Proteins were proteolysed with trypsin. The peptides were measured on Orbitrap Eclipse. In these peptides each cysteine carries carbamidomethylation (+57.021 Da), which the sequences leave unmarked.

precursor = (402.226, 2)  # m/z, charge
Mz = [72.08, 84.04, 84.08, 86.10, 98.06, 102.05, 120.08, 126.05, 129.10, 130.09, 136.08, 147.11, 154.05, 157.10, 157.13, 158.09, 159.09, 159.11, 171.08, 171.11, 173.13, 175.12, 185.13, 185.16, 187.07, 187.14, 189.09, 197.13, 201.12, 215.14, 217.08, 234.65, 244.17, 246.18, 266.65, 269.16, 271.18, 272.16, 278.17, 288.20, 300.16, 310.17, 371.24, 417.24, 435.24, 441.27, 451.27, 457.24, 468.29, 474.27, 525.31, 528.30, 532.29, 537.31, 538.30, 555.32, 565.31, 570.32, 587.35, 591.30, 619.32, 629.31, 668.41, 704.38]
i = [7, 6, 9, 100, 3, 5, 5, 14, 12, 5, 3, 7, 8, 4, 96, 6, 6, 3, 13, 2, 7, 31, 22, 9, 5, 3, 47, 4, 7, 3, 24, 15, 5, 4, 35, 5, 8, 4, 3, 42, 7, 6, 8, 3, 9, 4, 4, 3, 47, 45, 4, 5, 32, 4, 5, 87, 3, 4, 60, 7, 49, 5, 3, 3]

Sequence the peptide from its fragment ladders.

Precursor at m/z 402.226 and 2+, hence neutral mass 802.437 Da.

Beginning at water plus a proton (19.018), read the y ions from the C-terminus:
y1 175.12: +156.10 = R
y2 288.20: +113.08 = L/I
y3 435.24: +147.04 = M(+15.99)
y4 532.29: +97.05 = P
y5 619.32: +87.03 = S
The whole peptide (MH+) lies 184.12 above the last y ion, matching a gap that may be A + L/I (this step gives no order)

With a proton (1.007) as the starting point, the b ladder from the N-terminus reads:
b2 185.13: +184.12 = a gap that may be A + L/I (this step gives no order)
b3 272.16: +87.03 = S

That gives [184.12]SPM(ox)LR; these steps do not settle the rest. L is written for L/I.

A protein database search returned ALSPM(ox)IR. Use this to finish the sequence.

The gap of 184.12 is AL, calculated 184.121.
Peptide mass: 802.437 Da (calculated).

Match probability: 99%
Peak assignments: 175.12: y1 | 288.20: y2 | 435.24: y3 | 532.29: y4 | 266.65: y4++ | 619.32: y5 | 310.17: y5++ | 185.13: b2 | 272.16: b3 | 158.09: y1-NH3 | 271.18: y2-NH3 | 371.24: y3-CH4SO | 468.29: y4-CH4SO | 234.65: y4-CH4SO++ | 555.32: y5-CH4SO | 278.17: y5-CH4SO++ | 668.41: y6-CH4SO | 157.13: a2 | 244.17: a3 | 173.13: int(LS-CO) | 201.12: int(LS) | 86.10: imm. L/I